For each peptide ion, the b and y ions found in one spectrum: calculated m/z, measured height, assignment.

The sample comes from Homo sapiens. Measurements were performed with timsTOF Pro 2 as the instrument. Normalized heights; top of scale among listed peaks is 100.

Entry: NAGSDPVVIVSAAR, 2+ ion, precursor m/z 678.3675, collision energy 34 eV
330.141[34] [b4];
404.225[65] [y4];
445.168[38] [b5];
503.294[45] [y5];
616.378[44] [y6];
641.289[28] [b7];
715.446[27] [y7];
740.357[27] [b8];
814.515[29] [y8];
853.441[12] [b9];
911.567[100] [y9];
1026.594[26] [y10];
1170.648[27] [y12]

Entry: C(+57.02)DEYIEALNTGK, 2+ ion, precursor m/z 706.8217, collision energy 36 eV
276.065[66] [b2];
405.107[100] [b3];
532.309[44] [y5];
603.346[55] [y6];
732.389[44] [y7];
845.473[49] [y8];
881.335[55] [b7];
1008.536[73] [y9];
1137.579[36] [y10]

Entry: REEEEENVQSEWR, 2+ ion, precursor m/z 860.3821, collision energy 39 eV
361.198[84] [y2];
544.236[50] [b4];
577.273[77] [y4];
673.279[100] [b5];
705.331[57] [y5];
916.364[65] [b7];
1047.485[60] [y8];
1359.566[34] [b11]

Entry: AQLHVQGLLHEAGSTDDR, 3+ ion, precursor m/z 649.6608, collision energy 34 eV
450.246[37] [b4];
494.210[68] [y9++];
549.314[56] [b5];
593.253[66] [y5];
607.294[100] [y11++];
613.836[34] [b11++];
650.274[35] [y6];
677.373[47] [b6];
677.865[25] [b13++];
699.834[34] [y13++];
721.311[36] [y7];
734.394[59] [b7];
749.368[34] [y14++];
817.898[56] [y15++];
829.418[49] [b16++];
847.478[29] [b8];
850.354[22] [y8];
874.440[65] [y16++];
960.562[63] [b9];
987.413[34] [y9];
1100.497[27] [y10]